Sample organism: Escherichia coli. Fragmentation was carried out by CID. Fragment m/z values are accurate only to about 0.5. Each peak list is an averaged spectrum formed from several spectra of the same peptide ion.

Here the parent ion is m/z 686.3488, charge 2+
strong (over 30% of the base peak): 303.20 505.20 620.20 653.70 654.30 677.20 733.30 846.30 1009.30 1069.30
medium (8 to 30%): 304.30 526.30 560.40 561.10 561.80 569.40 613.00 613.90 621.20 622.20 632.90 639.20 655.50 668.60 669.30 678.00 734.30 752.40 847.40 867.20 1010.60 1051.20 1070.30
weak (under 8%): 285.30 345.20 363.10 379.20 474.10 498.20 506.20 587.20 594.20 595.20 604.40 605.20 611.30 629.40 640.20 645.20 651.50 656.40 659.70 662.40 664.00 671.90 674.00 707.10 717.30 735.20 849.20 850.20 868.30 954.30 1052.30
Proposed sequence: FSQYLLDSDKR
Posterior probability: 99%
Mods: none; Calculated monoisotopic mass: 1370.6830 Da; Matched intensity: 55%; From protein: tRNA pseudouridine synthase B (truB, P60340); Protein positions: 65-75; Order not fixed by the main ion series: K10-R11
Fragment assignments:
303.20: y2
345.20: b3-H2O
363.10: b3
498.20: a4
505.20: y4
506.20: y4 iso1
560.40: y9-H2O²⁺
569.40: y9²⁺
611.30: a5
613.00: y10²⁺
620.20: y5
639.20: b5
640.20: b5 iso1
677.20: precursor-H2O²⁺
733.30: y6
752.40: b6
846.30: y7
847.40: y7 iso1
867.20: b7
868.30: b7 iso1
954.30: b8
1009.30: y8
1069.30: b9
1070.30: b9 iso1